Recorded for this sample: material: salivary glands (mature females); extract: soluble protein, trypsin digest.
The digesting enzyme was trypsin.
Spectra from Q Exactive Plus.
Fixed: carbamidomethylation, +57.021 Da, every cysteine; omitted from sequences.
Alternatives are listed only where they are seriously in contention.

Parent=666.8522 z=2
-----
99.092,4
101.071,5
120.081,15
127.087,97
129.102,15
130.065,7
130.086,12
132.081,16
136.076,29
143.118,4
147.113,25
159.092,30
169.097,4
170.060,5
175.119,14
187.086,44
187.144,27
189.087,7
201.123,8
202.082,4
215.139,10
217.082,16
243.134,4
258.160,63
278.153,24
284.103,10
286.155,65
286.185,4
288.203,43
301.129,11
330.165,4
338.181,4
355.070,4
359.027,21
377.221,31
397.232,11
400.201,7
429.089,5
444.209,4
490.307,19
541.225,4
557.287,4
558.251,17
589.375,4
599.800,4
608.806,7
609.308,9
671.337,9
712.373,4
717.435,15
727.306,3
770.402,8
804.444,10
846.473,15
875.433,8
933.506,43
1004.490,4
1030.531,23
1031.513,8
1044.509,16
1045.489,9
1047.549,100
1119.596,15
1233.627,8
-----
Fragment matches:
ion	m/z
y1 +K	147.11
y2 +M	278.15
y3 +V	377.22
y4 +I	490.31
y5 +V	589.38
y6 +Q	717.44
y7 +E	846.47
y8 +S	933.51
y9 +N	1047.55
y10 +W	1233.63
b2 +VW	286.16
b3 +N	400.20
y1-18	129.10
y1-17	130.09
y9-17	1030.53
y10-17^2	608.81
b6-17	727.31
a2	258.16
internal-SE-28	189.09
internal-NS	202.08
internal-SE	217.08
internal-WN	301.13
internal-SEQV	444.21
Imm-Q	101.07
Imm-W	159.09
y10-17^2+i	609.31
Best hit: VWNSEQVIVMK
Match confidence: 99%
Molecular formula: C60H97N15O17S; Monoisotopic mass: 1331.6908 Da; Precursor mass error: -0.7 ppm; Backbone bonds with an ion: 10 of 10; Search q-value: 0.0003